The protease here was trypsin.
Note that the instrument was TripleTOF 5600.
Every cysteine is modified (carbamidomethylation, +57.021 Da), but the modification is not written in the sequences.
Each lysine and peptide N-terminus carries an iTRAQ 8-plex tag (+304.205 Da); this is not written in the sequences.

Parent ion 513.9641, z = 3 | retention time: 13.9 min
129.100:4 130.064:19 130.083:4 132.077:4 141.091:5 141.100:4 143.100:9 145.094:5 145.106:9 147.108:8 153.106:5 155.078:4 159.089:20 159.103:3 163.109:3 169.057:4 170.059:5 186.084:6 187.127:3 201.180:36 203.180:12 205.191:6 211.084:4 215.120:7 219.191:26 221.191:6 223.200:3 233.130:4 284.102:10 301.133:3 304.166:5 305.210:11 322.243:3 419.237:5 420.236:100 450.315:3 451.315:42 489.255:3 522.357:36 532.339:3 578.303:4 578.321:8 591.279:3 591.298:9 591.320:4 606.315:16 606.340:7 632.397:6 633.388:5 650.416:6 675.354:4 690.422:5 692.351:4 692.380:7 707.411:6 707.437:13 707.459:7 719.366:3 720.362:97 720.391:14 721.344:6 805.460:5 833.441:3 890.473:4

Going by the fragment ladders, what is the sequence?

A precursor at m/z 513.9641 with charge 3+ means a neutral mass of 1538.870 Da.

The y ladder begins at 19.018 (water plus a proton) and is read from the C-terminus:
y1 451.315: +432.297 = K(+304.21)
y2 522.357: +71.042 = A
y3 650.416: +128.059 = Q
y4 707.437: +57.021 = G
From the last y ion to the whole peptide (MH+): 832.44 = a gap, left open

b ladder as read from the N-terminus, with a proton (1.007) as the base:
b1 420.236: +419.229 = D with the terminal +304.21
b2 606.315: +186.079 = W
b3 720.362: +114.047 = N
b4 833.441: +113.079 = L/I
b5 890.473: +57.032 = G
From the final b ion to the whole peptide (MH+ minus water): 631.39 = a gap, left open

Spectrum assigned to DWNIGQAK (calc. 1538.867 Da). These steps cannot tell L from I.

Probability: 99%
Fragment matches:
- Imm-W, 159.089
- intact tag, 305.210
- b1, 420.236
- y1, 451.315
- y2, 522.357
- a2, 578.321
- b2, 606.315
- y3-NH3, 633.388
- y3, 650.416
- y4-NH3, 690.422
- a3, 692.380
- y4, 707.437
- b3, 720.362
- b4, 833.441
- b5, 890.473